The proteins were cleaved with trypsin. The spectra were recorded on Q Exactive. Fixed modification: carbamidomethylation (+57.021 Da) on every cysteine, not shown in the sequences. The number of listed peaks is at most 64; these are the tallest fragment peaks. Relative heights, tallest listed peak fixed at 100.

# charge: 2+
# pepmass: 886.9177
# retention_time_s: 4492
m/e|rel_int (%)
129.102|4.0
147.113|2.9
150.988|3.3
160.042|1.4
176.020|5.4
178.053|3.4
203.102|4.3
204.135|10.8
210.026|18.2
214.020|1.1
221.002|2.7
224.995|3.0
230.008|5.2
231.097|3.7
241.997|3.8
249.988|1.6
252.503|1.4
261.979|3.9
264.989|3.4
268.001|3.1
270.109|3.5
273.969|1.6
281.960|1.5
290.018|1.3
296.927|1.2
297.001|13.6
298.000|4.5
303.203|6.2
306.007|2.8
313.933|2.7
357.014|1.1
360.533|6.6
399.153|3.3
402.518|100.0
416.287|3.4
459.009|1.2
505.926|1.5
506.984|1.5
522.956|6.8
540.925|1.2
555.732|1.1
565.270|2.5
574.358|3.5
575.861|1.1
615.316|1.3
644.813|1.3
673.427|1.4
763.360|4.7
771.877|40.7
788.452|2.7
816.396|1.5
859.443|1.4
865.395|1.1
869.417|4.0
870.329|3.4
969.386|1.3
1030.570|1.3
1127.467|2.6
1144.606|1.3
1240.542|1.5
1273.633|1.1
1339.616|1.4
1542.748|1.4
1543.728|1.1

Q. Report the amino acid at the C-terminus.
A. Lysine, symbol K.

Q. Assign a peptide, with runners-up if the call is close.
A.
  TEPGDENNQDVSALVGK [99%]

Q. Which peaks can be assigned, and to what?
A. 129.102 (y1-H2O); 147.113 (y1); 203.102 (a2); 204.135 (y2); 231.097 (b2); 270.109 (internal PGD); 303.203 (y3); 399.153 (internal EPGD); 416.287 (y4); 574.358 (y6); 673.427 (y7); 763.360 (y15-NH3^2); 771.877 (y15^2); 788.452 (y8); 1030.570 (y10); 1144.606 (y11); 1273.633 (y12); 1542.748 (y15)